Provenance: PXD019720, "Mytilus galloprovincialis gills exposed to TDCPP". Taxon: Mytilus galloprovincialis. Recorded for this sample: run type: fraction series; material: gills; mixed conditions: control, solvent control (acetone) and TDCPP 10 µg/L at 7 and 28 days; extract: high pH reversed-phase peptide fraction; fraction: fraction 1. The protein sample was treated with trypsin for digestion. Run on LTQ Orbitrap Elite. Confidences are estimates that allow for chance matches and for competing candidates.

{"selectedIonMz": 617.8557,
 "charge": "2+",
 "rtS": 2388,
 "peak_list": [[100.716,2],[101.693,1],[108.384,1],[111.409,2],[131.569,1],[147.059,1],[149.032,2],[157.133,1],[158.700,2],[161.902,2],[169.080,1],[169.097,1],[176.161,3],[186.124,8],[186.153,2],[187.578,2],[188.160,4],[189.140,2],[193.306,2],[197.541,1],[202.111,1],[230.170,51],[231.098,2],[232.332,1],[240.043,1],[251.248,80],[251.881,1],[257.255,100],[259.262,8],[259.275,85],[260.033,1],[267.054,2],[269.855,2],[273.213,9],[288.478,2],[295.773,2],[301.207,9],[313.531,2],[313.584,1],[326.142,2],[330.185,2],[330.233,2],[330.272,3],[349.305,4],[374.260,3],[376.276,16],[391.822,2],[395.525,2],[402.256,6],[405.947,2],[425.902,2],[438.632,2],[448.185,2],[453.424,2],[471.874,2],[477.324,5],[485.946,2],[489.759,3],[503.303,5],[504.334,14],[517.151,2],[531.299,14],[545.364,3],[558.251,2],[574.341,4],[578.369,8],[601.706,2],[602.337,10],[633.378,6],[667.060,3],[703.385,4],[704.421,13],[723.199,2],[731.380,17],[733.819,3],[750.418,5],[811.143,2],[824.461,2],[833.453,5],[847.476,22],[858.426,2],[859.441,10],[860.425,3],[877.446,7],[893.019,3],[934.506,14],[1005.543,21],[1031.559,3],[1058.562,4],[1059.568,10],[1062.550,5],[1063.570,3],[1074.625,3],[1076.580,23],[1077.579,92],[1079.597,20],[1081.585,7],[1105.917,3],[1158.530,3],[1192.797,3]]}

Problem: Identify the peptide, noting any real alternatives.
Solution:
- (tmt)-ATEAEQK(tmt), probability 0.99

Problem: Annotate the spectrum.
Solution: 376.28 (y1), 504.33 (y2), 633.38 (y3), 704.42 (y4), 833.45 (y5), 934.51 (y6), 301.21 (b1), 402.26 (b2), 531.30 (b3), 602.34 (b4), 731.38 (b5), 859.44 (b6), 273.21 (a1), 374.26 (a2), 503.30 (a3), 574.34 (a4), 703.39 (a5), 230.17 (cleaved tag)